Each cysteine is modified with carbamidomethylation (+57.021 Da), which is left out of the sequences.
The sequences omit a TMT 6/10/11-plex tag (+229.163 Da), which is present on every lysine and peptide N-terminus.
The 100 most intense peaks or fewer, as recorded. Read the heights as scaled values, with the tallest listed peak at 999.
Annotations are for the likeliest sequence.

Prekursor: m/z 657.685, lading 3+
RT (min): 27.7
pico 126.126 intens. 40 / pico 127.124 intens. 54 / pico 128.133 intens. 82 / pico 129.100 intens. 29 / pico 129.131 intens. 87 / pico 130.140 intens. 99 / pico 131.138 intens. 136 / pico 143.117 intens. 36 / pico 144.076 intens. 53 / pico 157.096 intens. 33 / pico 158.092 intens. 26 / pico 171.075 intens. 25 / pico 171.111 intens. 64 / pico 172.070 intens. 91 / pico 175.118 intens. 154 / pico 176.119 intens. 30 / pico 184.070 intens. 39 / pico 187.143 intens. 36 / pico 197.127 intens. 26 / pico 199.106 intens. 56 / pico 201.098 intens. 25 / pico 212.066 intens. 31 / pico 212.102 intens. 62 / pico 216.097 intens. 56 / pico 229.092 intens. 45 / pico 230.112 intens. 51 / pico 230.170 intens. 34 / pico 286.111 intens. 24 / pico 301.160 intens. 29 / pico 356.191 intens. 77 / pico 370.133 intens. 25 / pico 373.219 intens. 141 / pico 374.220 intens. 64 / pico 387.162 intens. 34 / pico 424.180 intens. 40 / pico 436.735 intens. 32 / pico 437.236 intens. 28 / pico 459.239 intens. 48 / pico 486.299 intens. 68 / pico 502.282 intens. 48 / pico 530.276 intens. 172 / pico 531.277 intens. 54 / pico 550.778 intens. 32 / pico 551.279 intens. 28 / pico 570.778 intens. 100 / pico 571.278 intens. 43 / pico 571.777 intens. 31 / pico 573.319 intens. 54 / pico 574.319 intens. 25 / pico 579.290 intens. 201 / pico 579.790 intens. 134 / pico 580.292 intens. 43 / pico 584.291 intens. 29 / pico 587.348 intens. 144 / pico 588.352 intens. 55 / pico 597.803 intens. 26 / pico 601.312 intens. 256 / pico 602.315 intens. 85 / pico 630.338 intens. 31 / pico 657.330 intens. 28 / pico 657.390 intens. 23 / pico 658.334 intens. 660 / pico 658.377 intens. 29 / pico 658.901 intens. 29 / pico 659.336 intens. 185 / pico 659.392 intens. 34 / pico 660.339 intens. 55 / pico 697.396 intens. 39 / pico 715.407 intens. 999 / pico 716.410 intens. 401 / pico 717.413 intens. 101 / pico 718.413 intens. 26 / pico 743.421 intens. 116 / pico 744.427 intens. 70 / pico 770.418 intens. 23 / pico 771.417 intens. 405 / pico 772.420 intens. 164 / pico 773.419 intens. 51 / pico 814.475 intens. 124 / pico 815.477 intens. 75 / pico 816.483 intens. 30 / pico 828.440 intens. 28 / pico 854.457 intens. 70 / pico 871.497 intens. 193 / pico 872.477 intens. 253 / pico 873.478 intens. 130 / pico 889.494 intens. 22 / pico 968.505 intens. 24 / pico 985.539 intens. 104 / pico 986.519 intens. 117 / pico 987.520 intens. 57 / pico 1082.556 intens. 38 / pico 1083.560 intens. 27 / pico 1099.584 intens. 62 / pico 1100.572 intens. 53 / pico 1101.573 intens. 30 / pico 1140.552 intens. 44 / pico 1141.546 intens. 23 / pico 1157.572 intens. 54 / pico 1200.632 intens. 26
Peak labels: 175.118 is y1; 373.219 is y3; 486.299 is y4; 587.348 is y5; 715.407 is y7; 814.475 is y8; 871.497 is y9; 985.539 is y10; 1099.584 is y11; 1200.632 is y12; 459.239 is b2; 530.276 is b3; 601.312 is b4; 771.417 is b6; 1157.572 is b10; 158.092 is y1-NH3; 356.191 is y3-NH3; 697.396 is y7-H2O; 584.291 is b4-NH3; 854.457 is b7-H2O; 968.505 is b8-H2O; 1140.552 is b10-NH3; 502.282 is a3; 573.319 is a4; 743.421 is a6; 129.100 is internal GV-CO; 143.117 is internal GL-CO; 144.076 is internal NG-CO; 157.096 is internal GV; 171.111 is internal GL; 172.070 is internal NG; 199.106 is internal PT; 201.098 is internal NN-CO; 212.102 is internal GAT-H2O; 216.097 is internal TN; 229.092 is internal NN; 230.112 is internal GAT; 286.111 is internal NNG; 387.162 is internal TNNG; 230.170 is intact tag; 126.126 is reporter ion; 127.124 is reporter ion; 128.133 is reporter ion; 129.131 is reporter ion; 130.140 is reporter ion; 131.138 is reporter ion; 176.119 is y1 M+1; 374.220 is y3 M+1; 531.277 is b3 M+1; 574.319 is a4 M+1; 588.352 is y5 M+1; 602.315 is b4 M+1; 716.410 is y7 M+1; 717.413 is y7 M+2; 718.413 is y7 M+3; 744.427 is a6 M+1; 772.420 is b6 M+1; 773.419 is b6 M+2; 815.477 is y8 M+1; 816.483 is y8 M+2; 1141.546 is b10-NH3 M+1
Suggested sequence: DNAAGLTNNGVGATIPTR - very strong
Modifications: only the fixed ones
Matched intensity: 68%
Bond coverage: 13 of 17
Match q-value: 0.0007
Observed mass: 1970.033 Da
Order not fixed by the main ion series: D1-N2, G5-L6, G12-A13, P16-T17

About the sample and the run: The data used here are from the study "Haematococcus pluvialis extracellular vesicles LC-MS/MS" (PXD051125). The sample: organism: Haematococcus pluvialis; material: extracellular vesicles from culture medium; treatment: high light (350 µmol/m2/s) and sodium acetate (45 mM) stress; extract: exosome protein extraction kit, tryptic peptides; method: TMT labelling, HPLC fractionation, LC-MS/MS. Digestion of the proteins employed trypsin.